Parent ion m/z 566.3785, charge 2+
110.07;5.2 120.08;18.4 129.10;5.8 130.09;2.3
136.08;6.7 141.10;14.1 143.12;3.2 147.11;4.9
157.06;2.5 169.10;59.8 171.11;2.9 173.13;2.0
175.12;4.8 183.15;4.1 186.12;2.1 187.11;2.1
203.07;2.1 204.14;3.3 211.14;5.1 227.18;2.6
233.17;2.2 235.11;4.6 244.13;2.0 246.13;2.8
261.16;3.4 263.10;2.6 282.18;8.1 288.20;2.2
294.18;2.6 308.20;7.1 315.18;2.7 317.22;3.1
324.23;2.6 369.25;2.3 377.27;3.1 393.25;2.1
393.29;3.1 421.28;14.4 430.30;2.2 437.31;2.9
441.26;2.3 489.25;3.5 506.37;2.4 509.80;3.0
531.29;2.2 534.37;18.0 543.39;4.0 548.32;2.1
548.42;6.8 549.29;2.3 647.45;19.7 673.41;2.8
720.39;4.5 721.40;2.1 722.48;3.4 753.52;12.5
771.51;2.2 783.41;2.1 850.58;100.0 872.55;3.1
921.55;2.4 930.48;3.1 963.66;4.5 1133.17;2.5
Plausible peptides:
- PAIPPIILIGK, probability 99%
Error: -0.2 ppm
Backbone bonds with an ion: 8 of 10
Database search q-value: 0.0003
Precursor neutral mass: 1130.742 Da
Order taken from the database: P1-A2, P5-I6
Peaks accounted for: 129.10: y_1-H2O | 130.09: y_1-NH3 | 141.10: a_2 | 143.12: internal-IG-CO | 147.11: y_1 | 169.10: b_2 | 171.11: internal-IG | 183.15: internal-IP-CO | 186.12: y_2-H2O | 187.11: y_2-NH3 | 204.14: y_2 | 211.14: internal-IP | 227.18: internal-II | 282.18: b_3 | 308.20: internal-IPP | 317.22: y_3 | 324.23: internal-PII | 377.27: y_7^2 | 421.28: internal-IPPI | 430.30: y_4 | 437.31: internal-PIIL | 534.37: internal-PPIIL | 543.39: y_5 | 647.45: internal-PPIILI | 753.52: y_7 | 850.58: y_8 | 963.66: y_9

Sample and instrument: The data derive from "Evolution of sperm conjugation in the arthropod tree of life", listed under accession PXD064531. Conditions of this sample: organism: Cuerna striata; material: spermatostyles (pooled from several males); extract: SDS-PAGE gel slice, in-gel tryptic digest; fraction: gel slice 2. Peptides were generated by digestion with trypsin. Note that the instrument was Orbitrap Fusion Lumos.